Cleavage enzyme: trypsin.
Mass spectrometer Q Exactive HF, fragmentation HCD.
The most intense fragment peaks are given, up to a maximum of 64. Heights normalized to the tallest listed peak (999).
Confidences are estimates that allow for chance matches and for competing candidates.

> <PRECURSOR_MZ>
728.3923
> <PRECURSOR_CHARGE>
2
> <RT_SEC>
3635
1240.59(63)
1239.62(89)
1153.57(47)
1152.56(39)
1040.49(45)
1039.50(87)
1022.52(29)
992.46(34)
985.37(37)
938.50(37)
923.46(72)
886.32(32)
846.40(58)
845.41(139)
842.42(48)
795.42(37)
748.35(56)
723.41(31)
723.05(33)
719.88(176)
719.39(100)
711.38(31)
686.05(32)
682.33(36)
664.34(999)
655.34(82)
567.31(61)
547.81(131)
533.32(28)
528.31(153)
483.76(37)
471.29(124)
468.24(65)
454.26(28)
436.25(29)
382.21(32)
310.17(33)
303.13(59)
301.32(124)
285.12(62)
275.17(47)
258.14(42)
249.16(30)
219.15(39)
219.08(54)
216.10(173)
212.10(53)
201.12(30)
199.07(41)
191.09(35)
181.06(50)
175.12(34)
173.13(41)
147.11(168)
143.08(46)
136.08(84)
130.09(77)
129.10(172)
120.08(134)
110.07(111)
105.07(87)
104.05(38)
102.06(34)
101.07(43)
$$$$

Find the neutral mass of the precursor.
1454.770 Da; that is (m/z − 1.00728) times 2.

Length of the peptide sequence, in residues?
11 amino acid residues.

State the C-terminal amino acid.
It is lysine (K).

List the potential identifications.
VFDRYLEVMRK (very strong, 99%)

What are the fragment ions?
147.11 y1; 533.32 y4; 938.50 y7; 547.81 y8++; 923.46 b7; 1022.52 b8; 1153.57 b9; 655.34 b10++; 129.10 y1-H2O; 130.09 y1-NH3; 219.15 a2; 719.39 precursor-H2O++; 719.88 precursor-NH3++; 102.06 imm E; 104.05 imm M; 120.08 imm F; 136.08 imm Y
Probable second peptide in the scan: SQSIDEIDVGTYK, 2+, precursor 727.85. Ions: 216.10 b2; 303.13 b3; 310.17 y2; 468.24 y4; 567.31 y5; 795.42 y7